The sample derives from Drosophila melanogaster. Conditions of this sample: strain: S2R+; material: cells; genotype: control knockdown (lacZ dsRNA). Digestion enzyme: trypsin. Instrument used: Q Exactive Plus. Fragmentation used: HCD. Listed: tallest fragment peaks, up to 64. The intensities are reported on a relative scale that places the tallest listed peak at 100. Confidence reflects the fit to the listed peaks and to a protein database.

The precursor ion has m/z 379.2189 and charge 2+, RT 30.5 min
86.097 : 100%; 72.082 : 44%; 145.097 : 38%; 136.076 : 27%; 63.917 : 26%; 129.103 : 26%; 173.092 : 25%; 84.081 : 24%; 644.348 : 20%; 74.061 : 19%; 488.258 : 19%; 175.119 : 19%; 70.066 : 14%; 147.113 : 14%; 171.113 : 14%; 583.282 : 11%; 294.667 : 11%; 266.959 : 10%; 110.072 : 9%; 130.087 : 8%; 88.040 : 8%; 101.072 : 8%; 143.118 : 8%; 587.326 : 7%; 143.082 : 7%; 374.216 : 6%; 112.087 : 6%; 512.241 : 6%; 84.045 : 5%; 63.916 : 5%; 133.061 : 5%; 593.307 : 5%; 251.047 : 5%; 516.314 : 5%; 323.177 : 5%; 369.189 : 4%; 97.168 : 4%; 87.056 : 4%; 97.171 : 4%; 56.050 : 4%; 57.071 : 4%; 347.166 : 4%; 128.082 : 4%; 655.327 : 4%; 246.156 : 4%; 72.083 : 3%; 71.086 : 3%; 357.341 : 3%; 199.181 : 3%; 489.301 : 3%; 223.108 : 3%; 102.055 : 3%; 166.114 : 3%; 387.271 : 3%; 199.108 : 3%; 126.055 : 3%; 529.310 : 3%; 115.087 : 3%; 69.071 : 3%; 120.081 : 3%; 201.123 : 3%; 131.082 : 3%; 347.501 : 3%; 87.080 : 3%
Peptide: LGVNAQR - confident
Precursor error: -1.3 ppm
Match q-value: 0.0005
Protein's organism: Drosophila melanogaster
Order not shown by the fragments: A5-Q6
Peak assignments: 72.082 immonium V | 84.045 immonium Q-NH3 | 86.097 immonium L/I | 87.056 immonium N | 101.072 immonium Q | 112.087 immonium R-NH3 | 143.118 a2 | 171.113 b2 | 175.119 y1 | 374.216 y3 | 488.258 y4 | 587.326 y5 | 644.348 y6